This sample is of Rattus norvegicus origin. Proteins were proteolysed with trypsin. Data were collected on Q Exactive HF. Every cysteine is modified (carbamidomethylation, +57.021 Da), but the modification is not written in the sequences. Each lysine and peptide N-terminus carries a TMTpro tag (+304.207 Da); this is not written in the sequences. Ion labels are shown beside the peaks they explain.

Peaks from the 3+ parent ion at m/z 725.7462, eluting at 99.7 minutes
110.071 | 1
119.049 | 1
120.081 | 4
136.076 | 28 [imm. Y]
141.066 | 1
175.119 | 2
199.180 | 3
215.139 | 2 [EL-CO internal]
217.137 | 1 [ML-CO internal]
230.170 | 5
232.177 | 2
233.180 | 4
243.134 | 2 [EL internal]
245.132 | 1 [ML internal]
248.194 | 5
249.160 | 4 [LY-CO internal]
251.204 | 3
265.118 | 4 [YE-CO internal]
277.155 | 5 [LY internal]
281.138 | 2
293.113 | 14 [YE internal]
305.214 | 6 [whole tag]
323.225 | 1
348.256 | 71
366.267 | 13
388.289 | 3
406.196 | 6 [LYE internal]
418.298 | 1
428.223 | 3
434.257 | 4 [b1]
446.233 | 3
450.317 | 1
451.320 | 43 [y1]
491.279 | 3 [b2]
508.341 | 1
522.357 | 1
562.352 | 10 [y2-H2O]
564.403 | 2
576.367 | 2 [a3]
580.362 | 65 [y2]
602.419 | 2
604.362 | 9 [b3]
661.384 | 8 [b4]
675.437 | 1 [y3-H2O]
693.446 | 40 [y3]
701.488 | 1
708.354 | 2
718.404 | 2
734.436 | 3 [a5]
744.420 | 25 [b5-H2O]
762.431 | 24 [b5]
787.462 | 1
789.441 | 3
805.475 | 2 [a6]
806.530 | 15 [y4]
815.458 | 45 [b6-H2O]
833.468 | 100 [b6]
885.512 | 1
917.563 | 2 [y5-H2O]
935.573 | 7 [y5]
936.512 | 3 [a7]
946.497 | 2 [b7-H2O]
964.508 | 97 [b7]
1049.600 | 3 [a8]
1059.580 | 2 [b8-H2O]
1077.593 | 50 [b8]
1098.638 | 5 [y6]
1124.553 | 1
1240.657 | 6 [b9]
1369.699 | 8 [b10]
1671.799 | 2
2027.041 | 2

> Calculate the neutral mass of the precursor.
The neutral mass is 2174.217 Da, from (m/z − 1.00728) × 3.

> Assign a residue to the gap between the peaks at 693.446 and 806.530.
With a residue mass of 113.084, leucine or isoleucine (L/I) matches the gap of 113.084.

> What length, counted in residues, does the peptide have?
It contains 14 residues.

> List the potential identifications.
EGLGTAMLYELIEK (confidence 99%)

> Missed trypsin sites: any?
Missed sites: 0.

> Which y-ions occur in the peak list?
y1, y2, y3, y4, y5 and y6.